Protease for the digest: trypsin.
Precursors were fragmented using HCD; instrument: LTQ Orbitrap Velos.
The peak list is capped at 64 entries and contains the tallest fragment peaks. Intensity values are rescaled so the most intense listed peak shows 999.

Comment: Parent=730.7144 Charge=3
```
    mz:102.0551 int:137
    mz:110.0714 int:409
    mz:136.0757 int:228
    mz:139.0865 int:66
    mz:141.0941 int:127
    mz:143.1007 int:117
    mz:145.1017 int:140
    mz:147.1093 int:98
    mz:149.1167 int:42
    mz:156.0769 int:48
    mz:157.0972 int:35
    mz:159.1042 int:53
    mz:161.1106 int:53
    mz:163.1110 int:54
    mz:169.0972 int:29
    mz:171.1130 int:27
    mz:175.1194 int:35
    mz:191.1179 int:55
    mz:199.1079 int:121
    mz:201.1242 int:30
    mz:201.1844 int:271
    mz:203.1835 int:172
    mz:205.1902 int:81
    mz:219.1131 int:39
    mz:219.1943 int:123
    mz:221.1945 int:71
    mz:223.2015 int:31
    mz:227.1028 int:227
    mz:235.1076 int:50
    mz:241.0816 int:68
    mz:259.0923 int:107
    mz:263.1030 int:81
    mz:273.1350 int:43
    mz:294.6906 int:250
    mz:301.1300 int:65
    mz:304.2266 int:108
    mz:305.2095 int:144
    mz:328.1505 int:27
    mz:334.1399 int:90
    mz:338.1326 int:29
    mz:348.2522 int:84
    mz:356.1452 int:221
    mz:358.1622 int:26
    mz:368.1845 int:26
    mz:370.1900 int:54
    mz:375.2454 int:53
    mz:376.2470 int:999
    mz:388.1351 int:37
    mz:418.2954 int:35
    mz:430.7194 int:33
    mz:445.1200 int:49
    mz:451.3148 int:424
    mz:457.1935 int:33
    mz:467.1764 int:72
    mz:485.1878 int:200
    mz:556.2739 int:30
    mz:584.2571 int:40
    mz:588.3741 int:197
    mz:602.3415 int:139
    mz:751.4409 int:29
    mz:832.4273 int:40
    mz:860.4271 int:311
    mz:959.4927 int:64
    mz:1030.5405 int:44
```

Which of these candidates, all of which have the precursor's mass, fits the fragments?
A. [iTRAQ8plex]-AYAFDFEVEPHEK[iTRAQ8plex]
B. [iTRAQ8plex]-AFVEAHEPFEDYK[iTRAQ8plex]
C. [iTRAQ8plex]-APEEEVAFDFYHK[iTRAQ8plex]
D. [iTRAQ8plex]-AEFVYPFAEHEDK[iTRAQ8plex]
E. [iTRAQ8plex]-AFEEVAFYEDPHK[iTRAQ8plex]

[iTRAQ8plex]-APEEEVAFDFYHK[iTRAQ8plex] (C). How many b and y ions does each candidate match? 2 for A, 4 for B, 9 for C, 4 for D and 4 for E.

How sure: 0.99
Labelled peaks: 102.0551 -> imm E, 110.0714 -> imm H, 136.0757 -> imm Y, 171.1130 -> int(VA), 191.1179 -> int(AF-CO), 199.1079 -> int(PE-CO), 219.1131 -> int(AF), 227.1028 -> int(PE), 235.1076 -> int(FD-CO), 241.0816 -> int(EE-H2O), 259.0923 -> int(EE), 263.1030 -> int(FD), 273.1350 -> int(YH-CO), 294.6906 -> y2(2+), 301.1300 -> int(YH), 305.2095 -> whole tag, 334.1399 -> int(AFD), 338.1326 -> int(PEE-H2O), 348.2522 -> a1, 356.1452 -> int(PEE), 358.1622 -> int(EEV), 376.2470 -> b1, 388.1351 -> int(EEE), 451.3148 -> y1, 485.1878 -> int(PEEE), 584.2571 -> int(PEEEV), 588.3741 -> y2, 602.3415 -> b3, 751.4409 -> y3, 832.4273 -> a5, 860.4271 -> b5, 959.4927 -> b6, 1030.5405 -> b7